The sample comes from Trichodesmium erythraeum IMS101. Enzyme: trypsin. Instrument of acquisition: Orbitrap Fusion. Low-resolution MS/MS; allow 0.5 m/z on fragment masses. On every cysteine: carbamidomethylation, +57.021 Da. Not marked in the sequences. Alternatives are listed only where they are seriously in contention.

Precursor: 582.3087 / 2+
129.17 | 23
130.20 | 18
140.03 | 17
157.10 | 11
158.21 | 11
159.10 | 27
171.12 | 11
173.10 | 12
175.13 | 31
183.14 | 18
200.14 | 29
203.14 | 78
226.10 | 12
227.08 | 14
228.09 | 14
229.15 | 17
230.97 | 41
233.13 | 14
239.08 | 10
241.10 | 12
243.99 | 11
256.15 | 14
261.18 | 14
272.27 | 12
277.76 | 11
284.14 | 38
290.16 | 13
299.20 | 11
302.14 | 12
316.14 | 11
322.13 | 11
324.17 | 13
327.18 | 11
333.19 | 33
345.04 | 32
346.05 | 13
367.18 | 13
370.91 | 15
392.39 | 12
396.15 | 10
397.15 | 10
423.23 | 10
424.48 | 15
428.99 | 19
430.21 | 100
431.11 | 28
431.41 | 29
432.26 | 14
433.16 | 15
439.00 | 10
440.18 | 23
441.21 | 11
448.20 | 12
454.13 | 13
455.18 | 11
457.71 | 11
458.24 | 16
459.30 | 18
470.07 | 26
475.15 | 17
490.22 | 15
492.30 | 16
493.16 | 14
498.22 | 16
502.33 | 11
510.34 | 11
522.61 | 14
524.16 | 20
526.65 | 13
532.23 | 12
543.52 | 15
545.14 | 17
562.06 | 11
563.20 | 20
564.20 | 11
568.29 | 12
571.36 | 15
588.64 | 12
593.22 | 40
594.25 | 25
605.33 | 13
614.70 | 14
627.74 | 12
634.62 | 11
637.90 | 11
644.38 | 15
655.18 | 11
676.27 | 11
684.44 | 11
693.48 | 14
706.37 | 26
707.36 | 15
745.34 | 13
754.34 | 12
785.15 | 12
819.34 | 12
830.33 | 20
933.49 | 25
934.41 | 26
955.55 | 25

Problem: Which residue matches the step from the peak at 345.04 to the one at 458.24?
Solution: Measured gap 113.20 versus residue mass 113.08: a match to leucine or isoleucine (L/I).

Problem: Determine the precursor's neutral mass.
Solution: 1162.603 Da, obtained as 2 × (m/z − 1.00728).

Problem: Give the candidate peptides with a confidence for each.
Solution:
1. TENILYPWK (0.99)

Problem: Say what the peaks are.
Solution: y(2) = 333.19, y(3) = 430.21, y(4) = 593.22, y(5) = 706.37, y(7) = 933.49, b(2) = 230.97, b(3) = 345.04, b(4) = 458.24, b(5) = 571.36, y(2)-NH3 = 316.14, b(3)-H2O = 327.18, b(4)-H2O = 440.18, a(2) = 203.14, immonium W = 159.10, y(3) M+1 = 431.11, y(5) M+1 = 707.36

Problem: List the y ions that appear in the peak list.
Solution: y2, y3, y4, y5 and y7.

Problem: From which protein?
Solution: MEKHLA domain-containing protein (Tery_1970, Q113V2), residues 2 to 10.

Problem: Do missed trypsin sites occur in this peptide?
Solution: The peptide contains none.

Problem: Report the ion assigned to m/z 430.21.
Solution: m/z 430.21 is due to y(3), that is, the last 3 residues (PWK), charge 1+.